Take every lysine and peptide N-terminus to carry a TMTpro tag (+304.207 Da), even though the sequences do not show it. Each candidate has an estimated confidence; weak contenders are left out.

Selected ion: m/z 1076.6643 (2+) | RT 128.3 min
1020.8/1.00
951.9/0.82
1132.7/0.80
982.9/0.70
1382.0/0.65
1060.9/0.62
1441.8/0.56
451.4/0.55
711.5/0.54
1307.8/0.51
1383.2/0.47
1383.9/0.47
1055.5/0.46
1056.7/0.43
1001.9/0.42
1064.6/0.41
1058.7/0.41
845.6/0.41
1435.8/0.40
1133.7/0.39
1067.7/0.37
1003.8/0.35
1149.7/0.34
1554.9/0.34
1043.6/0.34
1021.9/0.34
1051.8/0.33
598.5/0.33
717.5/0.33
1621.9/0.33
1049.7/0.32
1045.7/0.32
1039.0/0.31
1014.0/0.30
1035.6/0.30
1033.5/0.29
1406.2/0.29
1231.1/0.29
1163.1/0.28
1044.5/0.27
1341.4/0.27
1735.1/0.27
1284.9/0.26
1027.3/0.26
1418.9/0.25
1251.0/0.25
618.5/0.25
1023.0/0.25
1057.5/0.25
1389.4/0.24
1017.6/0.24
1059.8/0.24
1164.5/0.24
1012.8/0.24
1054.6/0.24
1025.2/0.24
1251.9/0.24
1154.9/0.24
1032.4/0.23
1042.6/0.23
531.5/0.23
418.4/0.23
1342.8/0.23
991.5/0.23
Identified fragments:
* 451.4 = y1
* 598.5 = y2
* 711.5 = y3
* 1020.8 = y6
* 1149.7 = y7
* 1251.0 = y8
* 1307.8 = y9
* 1435.8 = y10
* 1621.9 = y12
* 1735.1 = y13
* 418.4 = b1
* 531.5 = b2
* 618.5 = b3
* 717.5 = b4
* 845.6 = b5
* 1003.8 = b7
* 1132.7 = b8
* 1342.8 = b10
* 1441.8 = b11
* 1554.9 = b12
* 1418.9 = y10-17
* 1067.7 = precursor-18^2+
* 1021.9 = y6 isotope
* 1133.7 = b8 isotope
* 1251.9 = y8 isotope
Leading candidate: ILSVQGTEPLVLFK
Estimated probability: 99%
PTMs: only the fixed ones
Chemical formula: C89[13C]14H172N18[15N]4O26
Theoretical neutral mass: 2151.3164 Da
Observed mass: 2151.314 Da

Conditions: The sample material stems from Homo sapiens. Sample conditions: strain: HEK293T; material: cultured cells; extract: AHA-labelled newly synthesized proteins, streptavidin enrichment. The proteins were cleaved with trypsin. Spectra were acquired by CID fragmentation; the instrument was Orbitrap Fusion Lumos. Expect fragment mass errors of up to 0.5 m/z.